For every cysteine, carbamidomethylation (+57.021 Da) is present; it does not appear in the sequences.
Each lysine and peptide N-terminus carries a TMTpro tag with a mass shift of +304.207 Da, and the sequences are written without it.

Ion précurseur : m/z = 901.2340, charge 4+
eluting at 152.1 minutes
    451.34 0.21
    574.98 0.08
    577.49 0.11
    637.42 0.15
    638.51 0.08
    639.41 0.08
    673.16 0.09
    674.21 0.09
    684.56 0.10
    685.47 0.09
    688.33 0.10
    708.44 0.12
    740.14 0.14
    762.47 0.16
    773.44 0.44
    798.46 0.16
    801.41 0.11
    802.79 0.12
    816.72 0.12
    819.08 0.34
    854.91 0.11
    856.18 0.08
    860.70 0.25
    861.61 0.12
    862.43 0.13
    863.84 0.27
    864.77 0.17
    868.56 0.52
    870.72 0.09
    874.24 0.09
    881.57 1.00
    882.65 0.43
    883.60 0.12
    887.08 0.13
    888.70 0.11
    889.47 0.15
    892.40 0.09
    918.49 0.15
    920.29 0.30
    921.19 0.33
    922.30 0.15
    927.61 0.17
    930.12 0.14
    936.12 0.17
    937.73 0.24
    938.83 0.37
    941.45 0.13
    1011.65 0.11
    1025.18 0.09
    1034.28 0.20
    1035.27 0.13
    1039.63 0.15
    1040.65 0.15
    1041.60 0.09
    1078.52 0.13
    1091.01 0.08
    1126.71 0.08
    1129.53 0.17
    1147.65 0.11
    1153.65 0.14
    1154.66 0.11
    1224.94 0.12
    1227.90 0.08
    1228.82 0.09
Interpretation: GQVLSVCVEEENIIPYITNVLQ[Deamidated]NPDLALR
Reliability: 0.25
Also possible: GQVLSVCVEEENIIPYITNVLQNPDLALR picked at isotope +1 [0.15]; GQVLSVCVEEENIIPYITN[Deamidated]VLQNPDLALR [0.05]; GQVLSVCVEEEN[Deamidated]IIPYITNVLQNPDLALR [0.05]; anything else [0.50]
Neutral mass: 3600.907 Da
Assignments, taking the likeliest candidate: 881.57 = b13++, 921.19 = y16++, 927.61 = y8, 798.46 = y7, 888.70 = b6, 1147.65 = b8, 684.56 = y6

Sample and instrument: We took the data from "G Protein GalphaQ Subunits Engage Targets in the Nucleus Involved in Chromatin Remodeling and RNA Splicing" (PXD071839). The sample was prepared from Homo sapiens. Enzymatic digestion was performed using trypsin. Peptides were fragmented with CID and the spectra were recorded on Orbitrap Fusion. Fragment tolerance: 0.5 m/z.